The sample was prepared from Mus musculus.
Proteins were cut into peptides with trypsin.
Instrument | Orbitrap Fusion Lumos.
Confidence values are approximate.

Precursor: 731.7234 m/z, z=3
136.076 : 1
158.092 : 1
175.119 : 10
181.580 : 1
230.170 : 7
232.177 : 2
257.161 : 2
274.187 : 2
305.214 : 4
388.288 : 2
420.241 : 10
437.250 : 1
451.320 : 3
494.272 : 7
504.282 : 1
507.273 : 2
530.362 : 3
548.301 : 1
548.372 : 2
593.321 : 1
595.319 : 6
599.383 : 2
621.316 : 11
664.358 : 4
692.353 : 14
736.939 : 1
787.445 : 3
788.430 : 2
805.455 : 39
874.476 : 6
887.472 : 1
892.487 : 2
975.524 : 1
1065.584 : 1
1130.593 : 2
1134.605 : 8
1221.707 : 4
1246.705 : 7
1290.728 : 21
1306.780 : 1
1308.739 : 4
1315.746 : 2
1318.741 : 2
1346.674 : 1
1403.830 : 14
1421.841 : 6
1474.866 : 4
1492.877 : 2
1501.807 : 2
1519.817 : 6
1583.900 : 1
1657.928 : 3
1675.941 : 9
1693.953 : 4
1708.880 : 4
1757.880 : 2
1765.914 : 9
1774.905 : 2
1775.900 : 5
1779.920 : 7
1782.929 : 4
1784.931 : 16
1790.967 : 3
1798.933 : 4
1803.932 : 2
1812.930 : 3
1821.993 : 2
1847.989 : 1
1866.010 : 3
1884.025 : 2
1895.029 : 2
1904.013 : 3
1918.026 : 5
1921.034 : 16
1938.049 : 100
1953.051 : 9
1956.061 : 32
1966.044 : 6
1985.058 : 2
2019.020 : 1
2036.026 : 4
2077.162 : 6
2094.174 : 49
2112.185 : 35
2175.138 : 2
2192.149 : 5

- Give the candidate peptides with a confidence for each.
  1. [+304.2071]-DSNAPK[+304.2071]S[+79.9663]PLTGYVR 0.99

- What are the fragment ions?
  m/z 136.076: Y immonium
m/z 158.092: y1-NH3+
m/z 175.119: y1+
m/z 257.161: y2-NH3+
m/z 274.187: y2+
m/z 305.214: intact tag
m/z 420.241: b1+
m/z 437.250: y3+
m/z 494.272: y4+
m/z 507.273: b2+
m/z 593.321: a3+
m/z 595.319: y5+
m/z 621.316: b3+
m/z 664.358: a4+
m/z 692.353: b4+
m/z 787.445: y7-H2O+
m/z 788.430: y7-NH3+
m/z 805.455: y7+
m/z 874.476: y8-H3PO4+
m/z 1221.707: b6+
m/z 1290.728: b7-H3PO4+
m/z 1306.780: y9-H3PO4+
m/z 1403.830: y10-H3PO4+
m/z 1474.866: y11-H3PO4+
m/z 1501.807: y10+
m/z 1675.941: y13-H3PO4+
m/z 1821.993: b12-H3PO4+

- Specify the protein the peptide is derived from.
  High mobility group protein 20A (Hmg20a, Q9DC33), residues 98 to 111.

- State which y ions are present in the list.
  y1, y2, y3, y4, y5, y7 and y10.

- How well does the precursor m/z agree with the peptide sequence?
  The mass error is -0.2 ppm, as the calculated m/z is 731.7235.